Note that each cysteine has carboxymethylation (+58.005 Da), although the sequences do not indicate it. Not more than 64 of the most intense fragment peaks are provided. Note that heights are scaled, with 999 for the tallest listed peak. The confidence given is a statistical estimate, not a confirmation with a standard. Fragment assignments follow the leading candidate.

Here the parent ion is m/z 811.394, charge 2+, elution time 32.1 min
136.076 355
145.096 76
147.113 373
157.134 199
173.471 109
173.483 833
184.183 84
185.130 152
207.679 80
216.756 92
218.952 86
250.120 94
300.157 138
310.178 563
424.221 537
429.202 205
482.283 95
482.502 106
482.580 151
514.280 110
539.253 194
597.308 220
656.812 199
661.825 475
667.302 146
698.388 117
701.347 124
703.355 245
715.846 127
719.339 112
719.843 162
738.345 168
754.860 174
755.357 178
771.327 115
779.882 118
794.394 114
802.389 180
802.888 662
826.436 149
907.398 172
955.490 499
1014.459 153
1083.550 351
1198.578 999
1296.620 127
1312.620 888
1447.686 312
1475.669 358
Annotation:
* 136.076 = immonium Y
* 147.113 = y1
* 157.134 = a2
* 185.130 = b2
* 300.157 = b3
* 310.178 = y2
* 424.221 = y3
* 429.202 = b4
* 539.253 = y4
* 597.308 = y9^2
* 656.812 = b11^2
* 661.825 = y10^2
* 667.302 = y5
* 698.388 = b6
* 719.339 = y11^2
* 719.843 = y11^2 isotope
* 738.345 = b12^2
* 754.860 = y12^2
* 755.357 = y12^2 isotope
* 802.389 = prec-H2O^2
* 802.888 = prec-NH3^2
* 955.490 = b8
* 1083.550 = b9
* 1198.578 = b10
* 1312.620 = b11
Call: LADELRQEQDNYK, firm, 99%
Mods: none | Intensity explained: 67% | Backbone bonds with an ion: 10 of 12 | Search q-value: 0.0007 | Observed mass: 1620.773 Da | Order taken from the database: L5-R6, Q7-E8

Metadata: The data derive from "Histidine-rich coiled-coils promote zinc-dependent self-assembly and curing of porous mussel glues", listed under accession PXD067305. The analysed material came from Mytilus edulis. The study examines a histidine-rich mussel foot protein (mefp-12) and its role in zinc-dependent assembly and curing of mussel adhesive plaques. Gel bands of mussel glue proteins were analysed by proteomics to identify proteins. enzyme=trypsin. Mass spectrometer: Orbitrap Fusion.